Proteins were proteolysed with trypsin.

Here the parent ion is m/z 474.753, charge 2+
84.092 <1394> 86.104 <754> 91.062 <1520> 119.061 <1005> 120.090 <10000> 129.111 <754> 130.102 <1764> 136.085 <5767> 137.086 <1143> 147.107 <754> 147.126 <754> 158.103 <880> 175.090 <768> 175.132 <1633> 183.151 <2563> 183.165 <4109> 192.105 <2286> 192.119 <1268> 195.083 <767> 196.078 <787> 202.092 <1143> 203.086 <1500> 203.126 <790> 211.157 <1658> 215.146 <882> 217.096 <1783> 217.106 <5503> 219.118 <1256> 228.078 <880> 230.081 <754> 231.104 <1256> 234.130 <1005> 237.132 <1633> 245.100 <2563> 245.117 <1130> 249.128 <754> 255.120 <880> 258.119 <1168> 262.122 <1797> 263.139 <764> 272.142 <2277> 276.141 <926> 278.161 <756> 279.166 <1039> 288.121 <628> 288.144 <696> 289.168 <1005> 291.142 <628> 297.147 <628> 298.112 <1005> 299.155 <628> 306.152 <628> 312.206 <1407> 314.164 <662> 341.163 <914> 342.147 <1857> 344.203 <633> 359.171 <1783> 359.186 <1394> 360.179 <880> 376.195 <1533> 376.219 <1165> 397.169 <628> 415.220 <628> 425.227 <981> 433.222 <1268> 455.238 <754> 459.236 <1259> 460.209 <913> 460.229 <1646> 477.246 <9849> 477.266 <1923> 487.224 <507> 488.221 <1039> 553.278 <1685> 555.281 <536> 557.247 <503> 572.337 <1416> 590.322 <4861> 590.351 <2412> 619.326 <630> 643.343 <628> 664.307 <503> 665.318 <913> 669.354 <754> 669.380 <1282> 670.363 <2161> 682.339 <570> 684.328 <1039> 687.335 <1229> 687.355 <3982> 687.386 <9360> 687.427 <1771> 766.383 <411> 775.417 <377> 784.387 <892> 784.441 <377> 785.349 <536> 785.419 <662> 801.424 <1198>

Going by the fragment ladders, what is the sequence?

Taking the precursor at m/z 474.753 with its charge of 2+, we get a neutral mass of 947.491 Da.

y ions: C-terminus first, starting mass water plus a proton (19.018):
y(n) 376.195: +357.177 = an unread stretch
y(n) 477.246: +101.051 = T
y(n) 590.322: +113.076 = L/I
y(n) 687.386: +97.064 = P
y(n) 801.424: +114.038 = N
Mass difference, last y ion to MH+: 147.07 = F

For the b series, read from the N-terminus and start from a proton (1.007):
b2 262.122: +261.115 = a gap, perhaps F + N
b3 359.171: +97.049 = P

Combined: FNPLT{357.177}. These steps give only the mass of each gap. Read L as L or I.

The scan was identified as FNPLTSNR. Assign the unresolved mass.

357.177 = SNR (calculated 357.176)
The whole peptide comes to 947.482 Da, against 947.491 measured.

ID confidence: 0.99
Fragment annotation: 262.122 b_2, 341.163 b_3-H2O, 342.147 b_3-NH3, 359.171 b_3, 376.195 y_3, 459.236 y_4-H2O, 460.209 y_4-NH3, 477.246 y_4, 590.322 y_5, 669.380 y_6-H2O, 670.363 y_6-NH3, 687.386 y_6, 784.387 y_7-NH3, 801.424 y_7